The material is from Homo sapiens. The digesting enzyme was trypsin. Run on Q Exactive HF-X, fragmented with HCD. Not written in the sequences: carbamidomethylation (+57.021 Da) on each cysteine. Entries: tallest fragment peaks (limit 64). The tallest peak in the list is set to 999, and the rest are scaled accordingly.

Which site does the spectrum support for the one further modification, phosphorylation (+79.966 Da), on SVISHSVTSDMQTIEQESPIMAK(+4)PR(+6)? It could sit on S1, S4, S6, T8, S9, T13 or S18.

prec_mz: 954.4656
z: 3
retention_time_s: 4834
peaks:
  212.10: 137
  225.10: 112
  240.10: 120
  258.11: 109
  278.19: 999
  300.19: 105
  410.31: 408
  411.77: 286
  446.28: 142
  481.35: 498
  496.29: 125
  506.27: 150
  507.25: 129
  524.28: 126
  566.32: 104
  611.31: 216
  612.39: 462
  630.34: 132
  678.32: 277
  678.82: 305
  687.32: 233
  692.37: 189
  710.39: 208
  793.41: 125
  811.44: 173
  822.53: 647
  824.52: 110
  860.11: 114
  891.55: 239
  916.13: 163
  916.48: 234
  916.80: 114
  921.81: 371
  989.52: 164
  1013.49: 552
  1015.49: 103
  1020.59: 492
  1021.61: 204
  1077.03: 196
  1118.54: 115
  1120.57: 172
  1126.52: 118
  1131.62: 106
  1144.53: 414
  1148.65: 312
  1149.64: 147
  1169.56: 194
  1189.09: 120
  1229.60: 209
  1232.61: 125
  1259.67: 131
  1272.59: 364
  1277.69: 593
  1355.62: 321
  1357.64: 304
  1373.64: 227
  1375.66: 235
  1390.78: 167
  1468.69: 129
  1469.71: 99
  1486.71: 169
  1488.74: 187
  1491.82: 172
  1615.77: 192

Evidence: b13++ at 687.32, b13 at 1373.64 and y11 at 1375.66. Fits S18. Does not fit T13. A modification at S18 accounts for b10 at 1013.49, b11 at 1144.53 and y11 at 1375.66, whereas one at S9 does not. Localization to S18 is in line with b10 at 1013.49, b11 at 1144.53 and y11 at 1375.66; localization to T8 is not. The residue carrying it is S18: SVISHSVTSDMQTIEQES(ph)PIMAK(+4)PR(+6).

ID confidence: 99%
Peak annotations:
mz,ion
225.10,int. SH
240.10,int. EQ-H2O
258.11,int. EQ
278.19,y2
300.19,b3
410.31,y3
411.77,y7++
446.28,y8-H3PO4++
481.35,y4
496.29,a5
506.27,b5-H2O
507.25,b10++
524.28,b5
611.31,b6
612.39,y5
678.32,b13-H2O++
678.82,b13-NH3++
687.32,b13++
692.37,b7-H2O
710.39,b7
793.41,b8-H2O
811.44,b8
822.53,y7
891.55,y8-H3PO4
921.81,precursor-H3PO4+++
989.52,y8
1013.49,b10
1020.59,y9-H3PO4
1120.57,y20-H3PO4++
1126.52,b11-H2O
1144.53,b11
1148.65,y10-H3PO4
1169.56,y20++
1189.09,y21-H3PO4++
1229.60,y10-NH3
1232.61,y22-H3PO4++
1272.59,b12
1277.69,y11-H3PO4
1355.62,b13-H2O
1357.64,y11-H2O
1373.64,b13
1375.66,y11
1390.78,y12-H3PO4
1468.69,b14-H2O
1469.71,b14-NH3
1486.71,b14
1488.74,y12
1491.82,y13-H3PO4
1615.77,b15